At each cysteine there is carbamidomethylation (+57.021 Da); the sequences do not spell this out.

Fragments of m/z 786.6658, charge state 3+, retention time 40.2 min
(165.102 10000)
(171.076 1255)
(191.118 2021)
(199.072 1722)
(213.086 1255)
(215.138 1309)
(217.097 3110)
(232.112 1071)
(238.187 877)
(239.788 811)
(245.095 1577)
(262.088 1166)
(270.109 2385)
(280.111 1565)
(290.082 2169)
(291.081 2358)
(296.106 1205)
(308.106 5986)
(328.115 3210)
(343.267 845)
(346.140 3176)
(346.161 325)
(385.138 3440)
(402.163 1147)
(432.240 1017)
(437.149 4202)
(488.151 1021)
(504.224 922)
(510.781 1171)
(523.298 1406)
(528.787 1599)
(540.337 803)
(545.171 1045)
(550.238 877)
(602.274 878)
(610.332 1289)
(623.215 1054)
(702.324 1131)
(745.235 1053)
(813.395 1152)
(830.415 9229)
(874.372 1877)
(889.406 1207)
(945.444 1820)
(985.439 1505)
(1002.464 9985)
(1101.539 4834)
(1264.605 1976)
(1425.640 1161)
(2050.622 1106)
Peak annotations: {"y4": 523.298, "y5": 610.332, "y7": 830.415, "y8": 945.444, "y9": 1002.464, "y10": 1101.539, "y11": 1264.605, "b2": 308.106, "b3": 437.149, "b4": 550.238, "y7-NH3": 813.395, "y9-NH3": 985.439, "a2": 280.111, "int. PD": 213.086, "int. CE-CO": 262.088, "int. GPD": 270.109, "int. CE": 290.082, "int. PDD": 328.115, "int. GPDD": 385.138}
Proposed sequence: FCEIGPDDCYVGDGYSYRGK
Match confidence: near certain, 99%
Modifications: only the fixed ones
Molecular formula: C102H144N26O35S2
Monoisotopic mass: 2356.9729 Da
Backbone bonds with an ion: 10 of 19
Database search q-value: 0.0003
Protein: Factor VII-activating protease (Habp2, Q6L711)
Location: 184-203
Measured neutral mass: 2356.976 Da
Residues whose order the peaks leave open: F1-C2, G5-C9, G14-Y15, Y17-K20

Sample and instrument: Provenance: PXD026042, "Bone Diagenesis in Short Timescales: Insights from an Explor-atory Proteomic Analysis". Taxonomy: Rattus rattus. The sample: material: limb bone; extract: acid-insoluble guanidine hydrochloride extract. Protease: trypsin. Analysis was carried out on Q Exactive HF.